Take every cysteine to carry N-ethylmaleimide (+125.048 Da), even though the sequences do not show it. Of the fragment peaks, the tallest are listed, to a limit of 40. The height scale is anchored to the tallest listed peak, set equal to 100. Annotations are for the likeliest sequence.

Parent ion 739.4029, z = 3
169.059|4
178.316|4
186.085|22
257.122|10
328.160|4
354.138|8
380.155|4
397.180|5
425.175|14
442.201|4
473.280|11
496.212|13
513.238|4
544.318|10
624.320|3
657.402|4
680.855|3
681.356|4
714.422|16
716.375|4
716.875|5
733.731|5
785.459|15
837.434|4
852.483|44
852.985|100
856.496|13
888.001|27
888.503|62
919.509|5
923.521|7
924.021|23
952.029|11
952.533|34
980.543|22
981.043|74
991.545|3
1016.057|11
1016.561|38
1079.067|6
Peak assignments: 473.280 = y5+, 544.318 = y6+ +A, 657.402 = y7+ +L, 714.422 = y8+ +G, 785.459 = y9+ +A, 856.496 = y10+ +A, 852.483 = y20++, 888.001 = y21++ +A, 923.521 = y22++ +A, 952.029 = y23++ +G, 980.543 = y24++ +G, 1016.057 = y25++ +A, 186.085 = b2+ +AN, 257.122 = b3+ +A, 442.201 = b6+ +GGA, 513.238 = b7+ +A, 837.434 = b10+ +PAR, 680.855 = b17++, 716.375 = b18++ +A, 169.059 = b2-NH3+, 354.138 = b5-NH3+, 425.175 = b6-NH3+, 496.212 = b7-NH3+, 733.731 = p-NH3+++, 681.356 = b17++ isotope, 716.875 = b18++ isotope
Proposed peptide: ANAGGAAPARPGAGAGLAAGLAGLAGR
Probability correct: 99%
Mods: none | Calculated monoisotopic mass: 2215.1934 Da | Explained intensity: 45% | Source protein: Uncharacterized protein (FGENESH: predicted gene_5.299, A0A0K3CDB8) | Protein positions: 1046-1072 | Organism: Rhodotorula toruloides | Neutral mass: 2215.187 Da | Residues the ladder does not order: A1-N2, P8-R10, P11-L17, G23-R27

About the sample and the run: Organisms in this study: Yarrowia lipolytica and Rhodotorula toruloides. The protease here was trypsin. Precursors were fragmented using HCD.